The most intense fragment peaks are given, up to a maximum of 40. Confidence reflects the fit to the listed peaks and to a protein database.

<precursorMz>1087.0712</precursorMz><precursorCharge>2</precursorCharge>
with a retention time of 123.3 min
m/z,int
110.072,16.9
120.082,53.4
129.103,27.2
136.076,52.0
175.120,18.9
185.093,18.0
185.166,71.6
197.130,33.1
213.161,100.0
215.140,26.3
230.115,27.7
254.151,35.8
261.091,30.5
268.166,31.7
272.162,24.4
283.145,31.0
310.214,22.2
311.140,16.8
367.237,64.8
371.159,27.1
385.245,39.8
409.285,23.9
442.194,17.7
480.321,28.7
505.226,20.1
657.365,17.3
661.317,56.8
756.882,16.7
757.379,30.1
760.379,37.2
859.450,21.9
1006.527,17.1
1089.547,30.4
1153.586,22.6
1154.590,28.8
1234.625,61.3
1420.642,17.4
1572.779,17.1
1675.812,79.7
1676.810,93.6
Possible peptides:
- VIITAPSADAPMFVVGVNEDK (0.90)
Molecular formula: C97H157N23O31S
Mass error: +6.5 ppm
Protein: Glyceraldehyde-3-phosphate dehydrogenase (TDH3, Q5ADM7)
Protein positions: 118-138
Protein's organism: Candida albicans
Measured neutral mass: 2172.128 Da
Residues the ladder does not order: V1-I2, I3-A5, P6-A10, P11-M12, G16-V17, N18-K21
Ion assignments: Imm-F 120.082, y1-18 129.103, PS internal 185.093, a2 185.166, IT-18 internal 197.130, b2 213.161, IT internal 215.140, PSAD internal 371.159, b4-18 409.285, PSADA internal 442.194, b5-18 480.321, y4 505.226, y6 661.317, y7 760.379, y8 859.450, y9 1006.527, y11 1234.625, y16 1675.812, y16 M+1 1676.810

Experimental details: Material from Candida albicans was analysed. Experimental condition: material: isolated mitochondria; extract: FASP trypsin digest. The protein sample was treated with trypsin for digestion. Instrument = LTQ Orbitrap Elite; fragmentation = HCD.